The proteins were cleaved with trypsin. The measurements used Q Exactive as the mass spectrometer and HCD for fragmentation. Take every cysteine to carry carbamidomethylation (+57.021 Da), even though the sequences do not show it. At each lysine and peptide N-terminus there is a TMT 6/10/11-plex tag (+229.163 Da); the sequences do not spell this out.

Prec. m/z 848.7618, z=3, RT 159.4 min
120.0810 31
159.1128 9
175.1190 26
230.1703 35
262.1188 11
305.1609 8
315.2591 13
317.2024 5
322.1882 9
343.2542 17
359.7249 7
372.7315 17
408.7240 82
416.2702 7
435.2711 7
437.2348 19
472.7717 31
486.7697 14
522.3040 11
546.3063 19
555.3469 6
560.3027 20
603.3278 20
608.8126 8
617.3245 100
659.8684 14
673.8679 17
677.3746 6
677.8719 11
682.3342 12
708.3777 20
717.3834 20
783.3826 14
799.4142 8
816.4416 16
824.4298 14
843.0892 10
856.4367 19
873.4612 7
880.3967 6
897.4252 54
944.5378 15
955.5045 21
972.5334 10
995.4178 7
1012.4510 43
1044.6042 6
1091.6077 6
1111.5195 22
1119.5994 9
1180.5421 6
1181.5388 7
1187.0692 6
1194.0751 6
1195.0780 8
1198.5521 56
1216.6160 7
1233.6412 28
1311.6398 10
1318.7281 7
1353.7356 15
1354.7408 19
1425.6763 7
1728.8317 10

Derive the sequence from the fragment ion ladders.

The 3+ precursor at m/z 848.7618 corresponds to a neutral mass of 2543.264 Da.

y ions, from the C-terminus, starting at water plus a proton (19.018):
y1 175.1190: +156.1012 = R
y2 322.1882: +147.0692 = F
y3 435.2711: +113.0829 = L/I
y4 522.3040: +87.0329 = S
y5 682.3342: +160.0302 = C(+57.02)
y6 783.3826: +101.0484 = T
y7 897.4252: +114.0426 = N
y8 1012.4510: +115.0258 = D
y9 1111.5195: +99.0685 = V
y10 1198.5521: +87.0326 = S
y11 1311.6398: +113.0877 = L/I
y12 1425.6763: +114.0365 = N
y? 1728.8317: +303.1554 = a gap consistent with F + R, or M(+15.99) + R
MH+ exceeds the last y ion by 815.44, corresponding to an unresolved gap

We read the b series from the N-terminus, starting from a proton (1.007):
b1 317.2024: +316.1951 = S with the terminal +229.16
b2 416.2702: +99.0678 = V
b? 816.4416: +400.1714 = an unresolved gap
b? 873.4612: +57.0196 = G
b? 972.5334: +99.0722 = V
b? 1119.5994: +147.0660 = F
b? 1233.6412: +114.0418 = N

Reading, N- to C-terminus: SV[400.1714]GVFNLSVDNTCSLFR (unresolved stretches are given as masses). L stands for leucine or isoleucine, which have the same mass.

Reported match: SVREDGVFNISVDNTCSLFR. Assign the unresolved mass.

RED weighs 400.171, for the gap of 400.1714.
The whole peptide comes to 2543.264 Da, against 2543.264 measured.

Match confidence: 0.99
Ions assigned: y1 +R at 175.1190, y2 +F at 322.1882, y3 +L at 435.2711, y4 +S at 522.3040, y5 +C at 682.3342, y6 +T at 783.3826, y7 +N at 897.4252, y8 +D at 1012.4510, y9 +V at 1111.5195, y10 +S at 1198.5521, y11 +I at 1311.6398, y12 +N at 1425.6763, y15 +GVF at 1728.8317, b1 +S at 317.2024, b2 +V at 416.2702, b5 +RED at 816.4416, b5^2 at 408.7240, b6 +G at 873.4612, b6^2 at 437.2348, b7 +V at 972.5334, b7^2 at 486.7697, b8 +F at 1119.5994, b8^2 at 560.3027, b9 +N at 1233.6412, b9^2 at 617.3245, b10^2 +I at 673.8679, b11^2 +S at 717.3834, b13^2 +VD at 824.4298, y2-NH3 at 305.1609, y7-NH3 at 880.3967, y8-NH3 at 995.4178, y10-H2O at 1180.5421, b3-NH3 at 555.3469, b5-NH3 at 799.4142, b6-NH3 at 856.4367, b7-NH3 at 955.5045, b9-NH3 at 1216.6160, b9-NH3^2 at 608.8126, b11-H2O^2 at 708.3777, a7 at 944.5378, a8 at 1091.6077, precursor-NH3^3 at 843.0892, FN internal at 262.1188, F immonium at 120.0810, cleaved tag at 230.1703, y10-H2O+i at 1181.5388